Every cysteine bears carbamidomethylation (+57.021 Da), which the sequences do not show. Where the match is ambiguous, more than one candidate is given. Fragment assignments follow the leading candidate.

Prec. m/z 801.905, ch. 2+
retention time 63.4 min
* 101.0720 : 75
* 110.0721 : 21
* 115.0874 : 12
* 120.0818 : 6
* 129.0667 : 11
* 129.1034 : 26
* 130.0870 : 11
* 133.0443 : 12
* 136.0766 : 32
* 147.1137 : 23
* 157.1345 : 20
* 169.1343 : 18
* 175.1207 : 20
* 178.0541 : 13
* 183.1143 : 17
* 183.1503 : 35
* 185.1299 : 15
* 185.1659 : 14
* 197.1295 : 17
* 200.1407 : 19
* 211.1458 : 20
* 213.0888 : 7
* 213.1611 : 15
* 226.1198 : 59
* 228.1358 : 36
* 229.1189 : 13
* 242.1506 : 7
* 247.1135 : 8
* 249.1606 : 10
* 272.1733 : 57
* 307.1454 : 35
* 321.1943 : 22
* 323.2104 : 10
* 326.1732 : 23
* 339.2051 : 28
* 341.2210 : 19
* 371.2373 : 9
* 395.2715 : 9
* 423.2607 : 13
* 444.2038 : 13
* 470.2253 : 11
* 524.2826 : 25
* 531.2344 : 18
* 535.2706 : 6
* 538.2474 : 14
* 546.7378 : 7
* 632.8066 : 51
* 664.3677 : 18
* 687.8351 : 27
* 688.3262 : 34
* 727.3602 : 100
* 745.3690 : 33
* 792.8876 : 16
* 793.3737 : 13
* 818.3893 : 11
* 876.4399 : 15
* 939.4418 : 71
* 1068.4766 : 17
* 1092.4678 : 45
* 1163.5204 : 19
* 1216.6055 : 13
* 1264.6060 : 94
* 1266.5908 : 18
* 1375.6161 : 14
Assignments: 147.1137: y1 +K; 307.1454: y2 +C; 444.2038: y3 +H; 531.2344: y4 +S; 727.3602: y6 +PV; 939.4418: y8 +PD; 470.2253: y8 2+; 1068.4766: y9 +Q[Deamidated]; 1264.6060: y11 +PV; 632.8066: y11 2+; 745.3690: y13 2+ +PQ; 211.1458: b2 +LP; 339.2051: b3 +Q; 664.3677: b6 +PVQ[Deamidated]; 876.4399: b8 +PD; 129.1034: y1-H2O; 130.0870: y1-NH3; 687.8351: y12-H2O 2+; 688.3262: y12-NH3 2+; 321.1943: b3-H2O; 183.1503: a2; 169.1343: int. PV-CO; 197.1295: int. PV; 213.0888: int. PD; 226.1198: int. PQ; 229.1189: int. VQ[Deamidated]; 326.1732: int. PVQ[Deamidated]; 101.0720: imm(Q); 110.0721: imm(H); 133.0443: imm(C(cam))
Proposed sequence: LPQPVQ[Deamidated]PDPVSHCK
Match confidence: 99%
PTMs: deamidation on Q6
Calculated monoisotopic mass: 1601.7872 Da
Explained intensity: 62%
Cleavages seen: 10 of 13
From protein: Integrin beta-1 (ITGB1, P05556)
Protein positions: 679-692
Order taken from the database: P4-V5, P7-D8, P9-V10

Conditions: The analysed material came from Homo sapiens. Recorded for this sample: method: Q Exactive, LC-MS/MS. For digestion, trypsin was used. Fragmentation = HCD.